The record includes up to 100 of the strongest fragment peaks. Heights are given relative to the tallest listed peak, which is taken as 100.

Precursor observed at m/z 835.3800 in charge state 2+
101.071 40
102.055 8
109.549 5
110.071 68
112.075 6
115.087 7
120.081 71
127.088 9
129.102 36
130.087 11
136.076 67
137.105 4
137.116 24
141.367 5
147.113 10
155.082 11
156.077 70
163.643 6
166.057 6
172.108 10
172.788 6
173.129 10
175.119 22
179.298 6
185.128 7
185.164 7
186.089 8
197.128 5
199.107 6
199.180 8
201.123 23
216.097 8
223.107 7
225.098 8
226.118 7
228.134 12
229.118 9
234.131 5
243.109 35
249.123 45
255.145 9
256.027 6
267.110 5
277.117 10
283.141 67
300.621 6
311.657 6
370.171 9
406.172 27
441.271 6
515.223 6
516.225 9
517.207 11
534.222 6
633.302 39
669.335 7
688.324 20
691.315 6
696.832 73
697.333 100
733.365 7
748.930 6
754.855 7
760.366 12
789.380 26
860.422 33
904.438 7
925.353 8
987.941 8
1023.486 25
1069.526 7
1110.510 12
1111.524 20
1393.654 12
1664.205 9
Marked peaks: y1 (156.077), y2 (243.109), y3 (406.172), y4 (534.222), y5 (633.302), y7 (789.380), y8 (860.422), y9 (1023.486), y10 (1110.510), y13 (1393.654), y13++ (697.333), b2 (277.117), y2-H2O (225.098), y4-H2O (516.225), y4-NH3 (517.207), y13-H2O++ (688.324), a2 (249.123), internal-PG-CO (127.088), internal-PG (155.082), internal-VQ (228.134), immonium Q (101.071), immonium E (102.055), immonium H (110.071), immonium F (120.081), immonium Y (136.076)
Suggested sequence: FEPGQ[Deamidated]SYAGVVQYSH
Conf.: 0.85
Alternative assignments: FEPGQSYAGVVQYSH via the M+1 peak 0.15
Modifications: deamidation on Q5
Elemental formula: C76H104N18O25
Calculated mass: 1668.7420 Da
Mass error: +2.1 ppm
Share of listed intensity explained: 57%
Backbone bonds with an ion: 10 of 14
Protein match: Collagen alpha-1(VI) chain (COL6A1, P12109)
Residues: 653-667

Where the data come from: The sample analysed here came from Homo sapiens. Experimental condition: material: formalin-fixed paraffin-embedded tumor tissue; clinical group: diffuse large B-cell lymphoma; mixed: patient tumor and super-SILAC cell line standard; extract: tryptic peptides, strong anion exchange fractionation. The technique used to fragment the peptides was HCD.